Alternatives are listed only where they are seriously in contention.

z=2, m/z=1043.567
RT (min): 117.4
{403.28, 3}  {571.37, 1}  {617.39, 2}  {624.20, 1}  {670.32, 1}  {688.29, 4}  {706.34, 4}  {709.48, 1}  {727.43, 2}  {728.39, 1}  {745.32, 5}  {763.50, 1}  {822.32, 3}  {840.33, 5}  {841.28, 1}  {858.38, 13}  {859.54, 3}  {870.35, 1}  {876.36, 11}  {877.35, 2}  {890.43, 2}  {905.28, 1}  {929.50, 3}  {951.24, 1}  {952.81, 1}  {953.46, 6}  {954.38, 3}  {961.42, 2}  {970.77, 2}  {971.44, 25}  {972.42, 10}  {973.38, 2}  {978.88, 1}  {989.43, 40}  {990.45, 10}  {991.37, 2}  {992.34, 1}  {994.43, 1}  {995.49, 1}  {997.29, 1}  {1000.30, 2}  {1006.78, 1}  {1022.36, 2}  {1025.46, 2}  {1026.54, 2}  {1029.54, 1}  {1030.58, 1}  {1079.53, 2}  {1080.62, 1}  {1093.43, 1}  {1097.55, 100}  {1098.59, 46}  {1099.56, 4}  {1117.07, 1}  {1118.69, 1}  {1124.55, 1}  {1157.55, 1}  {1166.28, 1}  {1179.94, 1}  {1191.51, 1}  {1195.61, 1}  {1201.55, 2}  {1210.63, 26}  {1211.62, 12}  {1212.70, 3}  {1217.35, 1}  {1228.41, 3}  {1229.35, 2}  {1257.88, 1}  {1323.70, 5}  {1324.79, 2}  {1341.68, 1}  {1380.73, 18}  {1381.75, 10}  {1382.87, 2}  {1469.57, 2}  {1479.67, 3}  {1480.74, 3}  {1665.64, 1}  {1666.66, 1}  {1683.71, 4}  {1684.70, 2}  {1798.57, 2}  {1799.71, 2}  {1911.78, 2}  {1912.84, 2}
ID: TSEMSAVGLLPAALQTIDIR
Posterior probability: 99%
Mods: none; Molecular formula: C90H156N24O30S; Monoisotopic mass: 2085.1140 Da; Intensity explained: 78%; Cleavages seen: 8 of 19; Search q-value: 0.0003; Observed mass: 2085.119 Da; Order not shown by the fragments: T1-A6, G8-L9, P11-A12, L14-Q15, T16-I17, D18-R20
What each peak is: y10 1097.55 | y10+i 1098.59 | b10 989.43 | y11 1210.63 | b10-H2O 971.44 | y13 1380.73 | y7 858.38 | y11+i 1211.62 | b9 876.36 | y13+i 1381.75 | b10-H2O+i 972.42 | b10+i 990.45 | y7-H2O 840.33 | b7-H2O 688.29 | b17 1683.71 | b7 706.34 | y14 1479.67 | y7+i 859.54 | b13 1228.41 | y8 929.50 | y3 403.28 | y14+i 1480.74 | y5 617.39 | b17+i 1684.70 | b9+i 877.35 | b13+i 1229.35 | y7-H2O+i 841.28 | b12 1157.55

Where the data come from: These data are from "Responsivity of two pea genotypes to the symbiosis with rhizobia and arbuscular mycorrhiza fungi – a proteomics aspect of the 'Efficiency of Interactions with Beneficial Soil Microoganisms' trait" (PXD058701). Biological source: Lathyrus oleraceus. The study compares root proteome responses of a highly symbiotically responsive pea genotype (k-8274) and a low-responsive genotype (k-3358) grown in non-sterile soil. Plants were left uninoculated, given mineral nitrogen, inoculated with rhizobia, or co-inoculated with rhizobia and arbuscular mycorrhizal fungi, and roots were harvested after four weeks. This deposit holds only a subset of runs (control and rhizobia plus AMF). Sample conditions: strain: k-3358 (low responsive); material: root; treatment: non-inoculated control; time: 4 weeks growth; medium: non-sterile soil. Proteolysis was carried out with trypsin. The instrument in this experiment was LTQ Orbitrap; ions were fragmented by CID. MS2 resolution: low (0.5 m/z tolerance).